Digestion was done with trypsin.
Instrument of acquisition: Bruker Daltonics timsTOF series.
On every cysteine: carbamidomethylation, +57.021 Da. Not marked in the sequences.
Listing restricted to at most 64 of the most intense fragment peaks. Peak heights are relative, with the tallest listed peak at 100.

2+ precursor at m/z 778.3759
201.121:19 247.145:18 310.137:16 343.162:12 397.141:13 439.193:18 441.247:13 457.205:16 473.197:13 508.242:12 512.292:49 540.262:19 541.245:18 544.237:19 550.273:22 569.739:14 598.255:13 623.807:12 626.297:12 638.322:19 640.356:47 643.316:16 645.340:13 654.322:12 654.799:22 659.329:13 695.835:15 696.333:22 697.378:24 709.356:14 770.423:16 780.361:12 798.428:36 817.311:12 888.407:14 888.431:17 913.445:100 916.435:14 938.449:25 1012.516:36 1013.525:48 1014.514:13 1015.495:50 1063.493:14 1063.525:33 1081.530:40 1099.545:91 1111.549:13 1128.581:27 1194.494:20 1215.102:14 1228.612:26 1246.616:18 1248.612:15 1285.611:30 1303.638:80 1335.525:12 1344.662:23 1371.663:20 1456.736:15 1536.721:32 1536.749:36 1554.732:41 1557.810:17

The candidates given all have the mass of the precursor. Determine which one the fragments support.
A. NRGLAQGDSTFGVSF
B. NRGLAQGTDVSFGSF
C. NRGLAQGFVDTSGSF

Selected: B, NRGLAQGTDVSFGSF. b and y ions matched to peaks: 6 for A, 17 for B and 9 for C.

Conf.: very high, 99%
Peak identities: 310.14: y3; 457.21: y4; 544.24: y5; 643.32: y6; 1285.61: y13; 512.29: b5; 640.36: b6; 697.38: b7; 798.43: b8; 913.45: b9; 1012.52: b10; 1099.55: b11; 550.27: b11²⁺; 1246.62: b12; 623.81: b12²⁺; 1303.64: b13; 695.84: b14²⁺; 439.19: y4-H2O; 1081.53: b11-H2O; 1228.61: b12-H2O; 770.42: a8; 696.33: b14²⁺ iso1